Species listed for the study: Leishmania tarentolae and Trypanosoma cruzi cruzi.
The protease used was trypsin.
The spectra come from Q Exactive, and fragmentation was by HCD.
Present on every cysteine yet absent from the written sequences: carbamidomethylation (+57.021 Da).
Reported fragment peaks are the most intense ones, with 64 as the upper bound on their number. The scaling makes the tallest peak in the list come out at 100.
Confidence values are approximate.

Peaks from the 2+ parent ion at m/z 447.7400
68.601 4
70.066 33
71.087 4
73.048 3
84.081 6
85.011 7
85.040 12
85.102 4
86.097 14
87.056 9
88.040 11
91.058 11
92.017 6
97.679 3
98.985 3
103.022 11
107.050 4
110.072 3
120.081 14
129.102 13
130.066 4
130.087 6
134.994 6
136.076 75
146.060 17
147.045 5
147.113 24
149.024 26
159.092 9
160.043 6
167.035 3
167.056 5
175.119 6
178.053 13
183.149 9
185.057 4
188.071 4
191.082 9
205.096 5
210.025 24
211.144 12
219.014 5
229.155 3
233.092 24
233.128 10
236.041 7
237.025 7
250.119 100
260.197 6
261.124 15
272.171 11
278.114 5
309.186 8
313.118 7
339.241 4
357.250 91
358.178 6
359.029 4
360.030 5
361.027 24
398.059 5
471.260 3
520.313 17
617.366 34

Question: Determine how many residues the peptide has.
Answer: 7 amino acid residues.

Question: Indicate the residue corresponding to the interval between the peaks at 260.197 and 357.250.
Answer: That is a gap of 97.053, so it matches proline (P) (residue mass 97.053).

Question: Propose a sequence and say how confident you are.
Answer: NYPYPLK, 99%

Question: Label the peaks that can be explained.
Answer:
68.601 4 none
70.066 33 P immonium
71.087 4 none
73.048 3 none
84.081 6 K-NH3 immonium
85.011 7 none
85.040 12 none
85.102 4 none
86.097 14 L/I immonium
87.056 9 a1
88.040 11 none
91.058 11 none
92.017 6 none
97.679 3 none
98.985 3 none
103.022 11 none
107.050 4 none
110.072 3 none
120.081 14 none
129.102 13 y1-H2O
130.066 4 none
130.087 6 y1-NH3
134.994 6 none
136.076 75 Y immonium
146.060 17 none
147.045 5 none
147.113 24 y1
149.024 26 none
159.092 9 none
160.043 6 none
167.035 3 none
167.056 5 none
175.119 6 none
178.053 13 none
183.149 9 internal-PL-CO
185.057 4 none
188.071 4 none
191.082 9 none
205.096 5 none
210.025 24 none
211.144 12 internal-PL
219.014 5 none
229.155 3 none
233.092 24 none
233.128 10 internal-YP-CO
236.041 7 none
237.025 7 none
250.119 100 a2
260.197 6 y2
261.124 15 internal-YP
272.171 11 none
278.114 5 b2
309.186 8 y5²⁺
313.118 7 none
339.241 4 y3-H2O
357.250 91 y3
358.178 6 internal-PYP
359.029 4 none
360.030 5 none
361.027 24 none
398.059 5 none
471.260 3 internal-PYPL
520.313 17 y4
617.366 34 y5

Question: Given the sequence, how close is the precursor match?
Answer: m/z calculated: 447.7396. Resulting error: +0.8 ppm.

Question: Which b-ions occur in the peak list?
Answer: b2.

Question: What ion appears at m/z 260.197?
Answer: The peak at m/z 260.197 is the ion y2, which here means the last 2 residues (LK), charge 1+.